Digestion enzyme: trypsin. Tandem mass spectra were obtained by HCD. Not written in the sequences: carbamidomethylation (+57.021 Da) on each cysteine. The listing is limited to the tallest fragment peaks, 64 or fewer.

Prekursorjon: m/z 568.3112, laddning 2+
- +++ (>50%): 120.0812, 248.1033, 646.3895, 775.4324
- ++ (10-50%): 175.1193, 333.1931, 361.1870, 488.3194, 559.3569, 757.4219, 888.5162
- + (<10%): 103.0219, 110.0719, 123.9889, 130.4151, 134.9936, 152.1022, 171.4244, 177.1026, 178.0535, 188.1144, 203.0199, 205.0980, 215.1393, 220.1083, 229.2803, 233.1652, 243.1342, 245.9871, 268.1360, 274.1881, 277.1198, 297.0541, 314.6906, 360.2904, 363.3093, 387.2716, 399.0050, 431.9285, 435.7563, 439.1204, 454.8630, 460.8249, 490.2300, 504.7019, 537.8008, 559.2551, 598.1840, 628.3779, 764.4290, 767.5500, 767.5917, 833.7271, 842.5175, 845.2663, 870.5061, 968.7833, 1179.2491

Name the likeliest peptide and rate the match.
[Carbamyl]-GFLESATLVR (confidence 99%)

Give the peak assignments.
775.4324 y7, 120.0812 Imm-F, 646.3895 y6, 248.1033 b2, 888.5162 y8, 361.1870 b3, 559.3569 y5, 175.1193 y1, 488.3194 y4, 757.4219 y7-18, 333.1931 a3, 243.1342 int LE, 274.1881 y2, 215.1393 int TL, 628.3779 y6-18, 490.2300 b4, 220.1083 a2, 387.2716 y3, 870.5061 y8-18, 314.6906 y6-18^2, 435.7563 y8-18^2, 559.2551 b5-18

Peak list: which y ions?
y1, y2, y3, y4, y5, y6, y7 and y8.

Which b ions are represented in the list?
b2, b3 and b4.